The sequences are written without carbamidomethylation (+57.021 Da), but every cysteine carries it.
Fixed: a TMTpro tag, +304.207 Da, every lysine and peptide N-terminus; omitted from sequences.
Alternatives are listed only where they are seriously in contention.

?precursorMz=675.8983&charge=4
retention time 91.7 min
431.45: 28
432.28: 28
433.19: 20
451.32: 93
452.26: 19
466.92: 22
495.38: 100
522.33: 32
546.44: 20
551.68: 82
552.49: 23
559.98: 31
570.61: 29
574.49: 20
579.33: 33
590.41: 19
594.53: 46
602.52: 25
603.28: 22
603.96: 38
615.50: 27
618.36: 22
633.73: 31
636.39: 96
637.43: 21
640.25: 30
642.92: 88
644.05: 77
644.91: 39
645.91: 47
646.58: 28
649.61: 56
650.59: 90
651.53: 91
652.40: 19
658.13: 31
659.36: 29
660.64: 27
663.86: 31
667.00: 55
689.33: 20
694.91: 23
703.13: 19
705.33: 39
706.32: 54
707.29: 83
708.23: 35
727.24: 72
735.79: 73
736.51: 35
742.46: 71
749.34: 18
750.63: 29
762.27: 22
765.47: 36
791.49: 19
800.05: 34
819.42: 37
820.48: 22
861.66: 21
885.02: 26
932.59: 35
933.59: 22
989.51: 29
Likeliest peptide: VSTVAGIGIQGTDKEGGAK (0.99)
PTMs: only the fixed ones
Formula: C99[13C]21H205N25[15N]6O37
Calculated mass: 2699.5639 Da
Protein: NHL repeat-containing protein 2 (NHLRC2, Q8NBF2)
Location: 311-329
Neutral mass: 2699.564 Da
Matched peaks:
451.32	y1+
452.26	y1+ iso1
522.33	y2+
579.33	y3+
618.36	y4-H2O+
636.39	y4+
637.43	y4+ iso1
694.91	b12++
735.79	y9++
765.47	y5+
800.05	y10++
819.42	b6+
820.48	b6+ iso1
885.02	y12++
932.59	b7+
933.59	b7+ iso1
989.51	b8+

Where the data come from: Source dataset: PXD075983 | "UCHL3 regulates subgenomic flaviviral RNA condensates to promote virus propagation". In terms of species, the sample is from Homo sapiens. Sample details: strain: HEK293; material: streptavidin pulldown of cell lysate; extract: biotinylated proteins (BASU proximity labelling, streptavidin enrichment); mixed conditions: ZIKV sfRNA-BoxB or control RNA motif, Zika virus or mock infection. The enzyme used for digestion was trypsin. Instrument: Q Exactive HF; fragmentation: CID. Fragments were measured at unit resolution, so match them within 0.5 m/z.